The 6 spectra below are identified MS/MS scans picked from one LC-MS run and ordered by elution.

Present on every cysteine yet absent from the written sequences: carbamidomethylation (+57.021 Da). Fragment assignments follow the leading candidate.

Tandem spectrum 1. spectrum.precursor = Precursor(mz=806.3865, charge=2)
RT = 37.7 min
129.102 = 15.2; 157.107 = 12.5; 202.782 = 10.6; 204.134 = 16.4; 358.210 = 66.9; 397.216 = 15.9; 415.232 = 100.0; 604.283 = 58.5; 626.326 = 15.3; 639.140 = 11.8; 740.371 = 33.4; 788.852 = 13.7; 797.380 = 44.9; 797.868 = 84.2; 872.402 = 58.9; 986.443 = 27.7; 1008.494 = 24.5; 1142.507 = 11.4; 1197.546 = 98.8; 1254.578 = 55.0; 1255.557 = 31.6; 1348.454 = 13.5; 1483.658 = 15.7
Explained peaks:
y1-H2O	129.10
y2	204.13
y4	358.21
y5	415.23
b5	604.28
y7	626.33
y9	740.37
precursor-H2O(2+)	797.38
precursor-NH3(2+)	797.87
b8	872.40
b10	986.44
y12	1008.49
b12	1197.55
b13	1254.58
Matches:
1. RFGQN[+0.9840]GPNGGPNGPGGK	85%

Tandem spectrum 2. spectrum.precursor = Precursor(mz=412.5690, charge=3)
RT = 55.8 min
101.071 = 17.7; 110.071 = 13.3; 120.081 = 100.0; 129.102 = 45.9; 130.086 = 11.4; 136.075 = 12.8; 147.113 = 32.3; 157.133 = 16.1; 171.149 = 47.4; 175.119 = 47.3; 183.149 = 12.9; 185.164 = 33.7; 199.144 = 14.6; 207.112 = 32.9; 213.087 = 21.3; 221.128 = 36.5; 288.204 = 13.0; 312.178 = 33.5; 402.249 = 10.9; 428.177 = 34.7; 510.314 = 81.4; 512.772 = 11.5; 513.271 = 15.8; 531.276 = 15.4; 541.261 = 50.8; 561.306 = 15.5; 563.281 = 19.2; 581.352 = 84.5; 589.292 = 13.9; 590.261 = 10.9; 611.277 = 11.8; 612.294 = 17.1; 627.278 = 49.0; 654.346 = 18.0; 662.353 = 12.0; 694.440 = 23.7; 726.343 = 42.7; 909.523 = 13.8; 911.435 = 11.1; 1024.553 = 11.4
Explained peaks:
imm Q	101.07
imm H	110.07
y1	175.12
a2	183.15
y2	312.18
internal PDSQ	428.18
y4	510.31
b5	541.26
y10(2+)	561.31
y5	581.35
internal PDSQIA	612.29
b6	654.35
y6	694.44
y8	909.52
y9	1024.55
Matches:
1. LPDSQIAVVHR at M+1	99%

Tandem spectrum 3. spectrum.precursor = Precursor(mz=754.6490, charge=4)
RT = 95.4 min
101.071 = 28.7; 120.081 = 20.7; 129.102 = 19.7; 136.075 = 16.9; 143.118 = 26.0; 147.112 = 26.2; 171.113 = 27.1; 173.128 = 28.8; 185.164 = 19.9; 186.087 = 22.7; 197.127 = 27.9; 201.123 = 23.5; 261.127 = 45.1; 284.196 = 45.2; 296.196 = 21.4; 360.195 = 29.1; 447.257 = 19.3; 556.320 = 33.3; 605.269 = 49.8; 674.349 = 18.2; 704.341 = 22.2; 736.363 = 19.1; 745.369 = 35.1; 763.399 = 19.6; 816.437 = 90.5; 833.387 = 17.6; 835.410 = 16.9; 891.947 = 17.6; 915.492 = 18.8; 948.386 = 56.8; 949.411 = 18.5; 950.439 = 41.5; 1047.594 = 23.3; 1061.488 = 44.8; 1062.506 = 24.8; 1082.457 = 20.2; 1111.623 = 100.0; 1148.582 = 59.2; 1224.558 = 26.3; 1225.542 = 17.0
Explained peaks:
imm Q	101.07
imm F	120.08
y1-H2O	129.10
internal VA-CO	143.12
y1	147.11
internal VA	171.11
a2	173.13
internal NA	186.09
internal VP	197.13
b2	201.12
internal VPV	296.20
y6(2+)	360.20
y10(2+)	556.32
b13(2+)	674.35
y14(2+)	763.40
y7	816.44
y17(2+)	891.95
y8	915.49
b10	1047.59
y10	1111.62
b23(2+)	1148.58
Matches:
1. LSQQALHVAVNADAAAEDVPVVPDRFPGK at M+1	90%

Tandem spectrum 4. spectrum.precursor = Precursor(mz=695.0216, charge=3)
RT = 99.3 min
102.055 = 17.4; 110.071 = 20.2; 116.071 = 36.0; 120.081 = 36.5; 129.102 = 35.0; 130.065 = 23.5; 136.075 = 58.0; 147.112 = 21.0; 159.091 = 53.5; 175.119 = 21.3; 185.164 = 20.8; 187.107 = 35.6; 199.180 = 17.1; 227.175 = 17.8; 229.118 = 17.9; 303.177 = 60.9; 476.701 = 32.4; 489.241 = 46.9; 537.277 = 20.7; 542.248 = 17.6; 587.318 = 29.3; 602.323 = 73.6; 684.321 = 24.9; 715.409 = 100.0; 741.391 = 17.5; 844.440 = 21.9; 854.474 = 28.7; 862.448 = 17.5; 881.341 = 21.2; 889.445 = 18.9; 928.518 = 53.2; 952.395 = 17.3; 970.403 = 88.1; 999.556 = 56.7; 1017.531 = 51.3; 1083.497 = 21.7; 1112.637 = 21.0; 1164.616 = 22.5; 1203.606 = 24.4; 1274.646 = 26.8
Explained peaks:
imm H	110.07
y1	175.12
internal LL-CO	199.18
internal LL	227.18
y2	303.18
b10-H2O(2+)	476.70
y4	489.24
b6	537.28
b11(2+)	542.25
y5	602.32
b14(2+)	684.32
y6	715.41
y8	928.52
b10-H2O	952.40
b10	970.40
y9	999.56
y10	1112.64
Matches:
1. HGGTLADCSAIANVLLADQR at M+1	90%

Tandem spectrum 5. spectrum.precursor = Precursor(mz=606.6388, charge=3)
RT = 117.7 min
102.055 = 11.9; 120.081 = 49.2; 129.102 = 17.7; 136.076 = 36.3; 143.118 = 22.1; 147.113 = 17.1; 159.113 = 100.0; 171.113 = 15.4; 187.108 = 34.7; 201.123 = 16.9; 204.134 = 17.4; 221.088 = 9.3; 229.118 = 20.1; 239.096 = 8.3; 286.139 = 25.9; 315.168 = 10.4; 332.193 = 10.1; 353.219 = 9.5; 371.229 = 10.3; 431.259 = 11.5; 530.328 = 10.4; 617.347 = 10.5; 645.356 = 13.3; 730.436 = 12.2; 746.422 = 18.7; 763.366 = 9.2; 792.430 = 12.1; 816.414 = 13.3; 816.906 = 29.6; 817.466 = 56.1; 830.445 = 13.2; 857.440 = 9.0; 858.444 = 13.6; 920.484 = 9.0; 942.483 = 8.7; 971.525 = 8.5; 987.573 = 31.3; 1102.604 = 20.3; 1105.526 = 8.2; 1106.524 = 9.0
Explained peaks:
imm F	120.08
y1-H2O	129.10
imm Y	136.08
internal VA-CO	143.12
y1	147.11
a2	159.11
internal VA	171.11
b2	187.11
y2	204.13
y3-NH3	315.17
y3	332.19
y4	431.26
y5	530.33
y6	645.36
y7	792.43
y9	920.48
Matches:
1. SVAENIVYGAFDVVQGK with a sodium ion in place of a proton (+21.982 Da); the site is not settled	90%

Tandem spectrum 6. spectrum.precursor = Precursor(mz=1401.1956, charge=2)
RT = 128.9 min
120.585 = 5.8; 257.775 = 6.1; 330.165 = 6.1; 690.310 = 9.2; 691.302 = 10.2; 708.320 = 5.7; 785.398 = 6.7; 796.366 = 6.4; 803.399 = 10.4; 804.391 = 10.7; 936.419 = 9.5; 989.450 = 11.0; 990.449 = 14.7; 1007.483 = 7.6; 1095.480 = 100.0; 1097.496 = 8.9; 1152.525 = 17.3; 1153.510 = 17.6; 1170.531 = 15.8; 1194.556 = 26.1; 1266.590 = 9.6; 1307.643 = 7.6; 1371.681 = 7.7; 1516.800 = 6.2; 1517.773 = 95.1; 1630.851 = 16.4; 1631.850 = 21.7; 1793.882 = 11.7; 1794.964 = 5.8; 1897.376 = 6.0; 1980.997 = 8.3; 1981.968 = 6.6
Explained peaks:
b3	330.17
b6-H2O	690.31
b6-NH3	691.30
b6	708.32
y6	796.37
b7-H2O	803.40
b7-NH3	804.39
b8	936.42
b9-H2O	989.45
b9-NH3	990.45
b9	1007.48
y9	1095.48
b10-H2O	1152.53
b10-NH3	1153.51
b10	1170.53
y10	1194.56
b11-NH3	1266.59
y11	1307.64
y13	1517.77
y14	1630.85
y14 isotope	1631.85
Matches:
1. SELYNTIDAYIPLLVPSDYEIDEK at M+1	90%

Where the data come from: The protease used was trypsin. Fragment spectra were generated by HCD and measured on Orbitrap Exploris 480.